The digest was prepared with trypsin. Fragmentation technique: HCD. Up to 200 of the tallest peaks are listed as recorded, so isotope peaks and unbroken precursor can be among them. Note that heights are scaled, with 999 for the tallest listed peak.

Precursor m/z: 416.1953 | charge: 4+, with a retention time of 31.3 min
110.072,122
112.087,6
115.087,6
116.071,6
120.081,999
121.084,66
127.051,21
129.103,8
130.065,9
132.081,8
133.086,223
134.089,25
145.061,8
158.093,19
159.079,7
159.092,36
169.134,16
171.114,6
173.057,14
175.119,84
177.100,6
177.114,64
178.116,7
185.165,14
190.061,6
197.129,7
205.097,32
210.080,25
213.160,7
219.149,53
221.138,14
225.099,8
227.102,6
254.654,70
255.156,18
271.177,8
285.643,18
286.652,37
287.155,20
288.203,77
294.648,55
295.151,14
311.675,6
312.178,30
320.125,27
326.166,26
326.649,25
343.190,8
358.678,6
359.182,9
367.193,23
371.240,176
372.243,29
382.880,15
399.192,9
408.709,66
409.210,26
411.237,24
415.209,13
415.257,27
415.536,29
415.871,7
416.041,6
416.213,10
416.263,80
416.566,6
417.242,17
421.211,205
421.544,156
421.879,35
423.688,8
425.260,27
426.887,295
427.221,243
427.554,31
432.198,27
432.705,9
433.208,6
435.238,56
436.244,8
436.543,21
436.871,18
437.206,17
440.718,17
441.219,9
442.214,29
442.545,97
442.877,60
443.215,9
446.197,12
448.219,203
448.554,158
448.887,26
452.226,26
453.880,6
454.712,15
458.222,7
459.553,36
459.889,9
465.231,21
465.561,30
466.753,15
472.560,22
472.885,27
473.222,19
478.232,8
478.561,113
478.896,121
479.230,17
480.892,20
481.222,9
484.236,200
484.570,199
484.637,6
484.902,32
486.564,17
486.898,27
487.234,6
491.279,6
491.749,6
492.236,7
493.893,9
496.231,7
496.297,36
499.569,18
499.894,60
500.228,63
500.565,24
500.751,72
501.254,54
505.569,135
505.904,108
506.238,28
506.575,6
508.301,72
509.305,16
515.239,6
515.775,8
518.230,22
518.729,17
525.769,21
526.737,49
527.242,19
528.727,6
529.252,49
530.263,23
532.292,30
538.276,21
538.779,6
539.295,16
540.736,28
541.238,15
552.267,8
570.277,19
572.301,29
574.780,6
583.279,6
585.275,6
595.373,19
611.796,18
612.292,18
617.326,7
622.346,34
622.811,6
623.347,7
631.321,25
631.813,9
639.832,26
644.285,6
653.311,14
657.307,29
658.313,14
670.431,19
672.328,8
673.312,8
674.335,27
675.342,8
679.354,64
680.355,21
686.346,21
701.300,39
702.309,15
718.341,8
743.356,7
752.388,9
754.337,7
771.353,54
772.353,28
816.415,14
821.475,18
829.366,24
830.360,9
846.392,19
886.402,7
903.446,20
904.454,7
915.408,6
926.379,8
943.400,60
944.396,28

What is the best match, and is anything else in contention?
- FGDWRGEQNHM[+15.9949]IR (near certain)

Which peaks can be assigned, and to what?
imm H 110.072, imm R-17 112.087, imm F 120.081, imm F iso1 121.084, y1-17 158.093, imm W 159.092, y1 175.119, a2 177.100, b2 205.097, y4-64^2 254.654, y4-64^2 iso1 255.156, y2-17 271.177, y4^2 286.652, y4^2 iso1 287.155, y2 288.203, b3 320.125, y3-64 371.240, y3-64 iso1 372.243, y6-17^2 399.192, y3 435.238, y3 iso1 436.244, y10^3 448.219, y10^3 iso1 448.554, y10^3 iso2 448.887, y11^3 486.564, y11^3 iso1 486.898, y11^3 iso2 487.234, y12^3 505.569, y12^3 iso1 505.904, y12^3 iso2 506.238, y12^3 iso3 506.575, y4-64 508.301, y4-64 iso1 509.305, internal GDWR 515.239, internal WRGE 529.252, y9-17^2 570.277, y4 572.301, y5-64 622.346, y5-64 iso1 623.347, y5 686.346

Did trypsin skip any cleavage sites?
1 skipped, after R5.

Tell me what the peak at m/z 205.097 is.
The peak at m/z 205.097 is the ion b2, which here means the first 2 residues (FG), charge 1+.

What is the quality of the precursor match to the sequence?
theoretical_mz=416.1955; error=-0.5 ppm.

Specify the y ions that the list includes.
y1, y2, y3, y4, y5, y10, y11 and y12.